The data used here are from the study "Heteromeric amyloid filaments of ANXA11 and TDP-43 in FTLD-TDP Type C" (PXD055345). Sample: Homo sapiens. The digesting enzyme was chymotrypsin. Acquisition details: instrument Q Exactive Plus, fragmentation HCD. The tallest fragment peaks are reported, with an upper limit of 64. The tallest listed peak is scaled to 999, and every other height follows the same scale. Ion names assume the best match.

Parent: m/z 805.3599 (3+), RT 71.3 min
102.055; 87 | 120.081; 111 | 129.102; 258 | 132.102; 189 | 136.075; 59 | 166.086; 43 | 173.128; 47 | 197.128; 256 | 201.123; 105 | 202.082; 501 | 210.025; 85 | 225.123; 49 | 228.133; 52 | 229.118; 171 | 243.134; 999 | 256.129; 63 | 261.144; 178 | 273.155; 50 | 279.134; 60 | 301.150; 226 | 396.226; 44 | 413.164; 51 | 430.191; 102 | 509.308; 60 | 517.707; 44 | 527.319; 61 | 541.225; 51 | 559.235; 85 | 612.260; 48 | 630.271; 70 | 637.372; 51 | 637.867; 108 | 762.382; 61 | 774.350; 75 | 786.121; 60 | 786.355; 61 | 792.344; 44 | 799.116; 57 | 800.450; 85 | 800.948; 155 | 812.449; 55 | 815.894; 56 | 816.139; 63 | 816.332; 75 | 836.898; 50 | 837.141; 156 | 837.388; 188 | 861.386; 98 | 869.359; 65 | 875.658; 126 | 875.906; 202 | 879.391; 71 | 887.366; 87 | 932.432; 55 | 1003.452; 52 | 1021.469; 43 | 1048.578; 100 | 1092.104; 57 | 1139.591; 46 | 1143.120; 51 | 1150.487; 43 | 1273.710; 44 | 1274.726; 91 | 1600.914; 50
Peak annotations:
132.102: y1
261.144: y2
202.082: b2
301.150: b3
430.191: b4
559.235: b5
630.271: b6
816.332: b8
887.366: b9
243.134: y2-H2O
413.164: b4-NH3
541.225: b5-H2O
612.260: b6-H2O
869.359: b9-H2O
273.155: a3
173.128: int TV-CO
201.123: int TV
229.118: int VE
256.129: int ASP
102.055: immonium E
Rank 1: SNVEEADAAM(ox)AASPHAVDGNTVEL
ID confidence: good
Other candidates: none
Mods: oxidation on M10
Elemental formula: C98H156N28O41S
Monoisotopic mass: 2413.0703 Da
Error: -5.2 ppm
Explained intensity: 47%
Bond coverage: 9 of 23
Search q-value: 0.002
Protein's organism: Homo sapiens
Precursor neutral mass: 2413.058 Da
Stretches of unproven order: S1-N2, D7-A8, M10-V22